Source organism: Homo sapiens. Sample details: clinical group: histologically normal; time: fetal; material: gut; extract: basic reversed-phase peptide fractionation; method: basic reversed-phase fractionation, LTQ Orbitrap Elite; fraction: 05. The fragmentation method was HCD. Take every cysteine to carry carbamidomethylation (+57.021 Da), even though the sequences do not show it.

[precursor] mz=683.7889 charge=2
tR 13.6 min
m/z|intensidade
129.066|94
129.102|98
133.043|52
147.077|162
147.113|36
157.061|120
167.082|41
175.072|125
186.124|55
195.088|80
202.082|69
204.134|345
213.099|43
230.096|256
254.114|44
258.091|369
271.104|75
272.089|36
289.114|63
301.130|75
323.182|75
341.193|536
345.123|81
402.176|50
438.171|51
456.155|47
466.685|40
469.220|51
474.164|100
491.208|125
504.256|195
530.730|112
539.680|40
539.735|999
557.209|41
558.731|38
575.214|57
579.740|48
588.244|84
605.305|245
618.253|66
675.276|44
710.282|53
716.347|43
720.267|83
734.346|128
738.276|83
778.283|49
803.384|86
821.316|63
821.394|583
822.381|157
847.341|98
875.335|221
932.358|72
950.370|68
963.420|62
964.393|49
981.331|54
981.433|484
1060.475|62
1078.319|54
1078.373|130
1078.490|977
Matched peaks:
* 147.113 = y(1) +K
* 204.134 = y(2) +G
* 341.193 = y(3) +H
* 504.256 = y(4) +Y
* 605.305 = y(5) +T
* 734.346 = y(6) +E
* 491.208 = y(8)²⁺ +CS
* 539.735 = y(9)²⁺ +P
* 175.072 = b(2) +SS
* 289.114 = b(3) +N
* 129.102 = y(1)-H2O
* 186.124 = y(2)-H2O
* 323.182 = y(3)-H2O
* 530.730 = y(9)-H2O²⁺
* 588.244 = y(10)-NH3²⁺
* 157.061 = b(2)-H2O
* 271.104 = b(3)-H2O
* 272.089 = b(3)-NH3
* 147.077 = a(2)
* 675.276 = precursor-NH3²⁺
* 195.088 = internal HG
* 202.082 = internal SN
* 230.096 = internal PC-CO
* 258.091 = internal PC
* 301.130 = internal YH
* 345.123 = internal PCS
* 402.176 = internal TYH
* 474.164 = internal PCSE
* 575.214 = internal PCSET
* 738.276 = internal PCSETY
* 133.043 = imm. C(cam)
Best candidate: SSNPCSETYHGK
Match confidence: 0.99
Not ruled out: none close
Modifications: only the fixed ones; Formula: C55H83N17O22S; Monoisotopic mass: 1365.5619 Da; Mass error: +1.0 ppm; Matched intensity: 55%; Protein match: Carboxypeptidase A1 (CPA1, P15085); Organism: Homo sapiens; Measured neutral mass: 1365.563 Da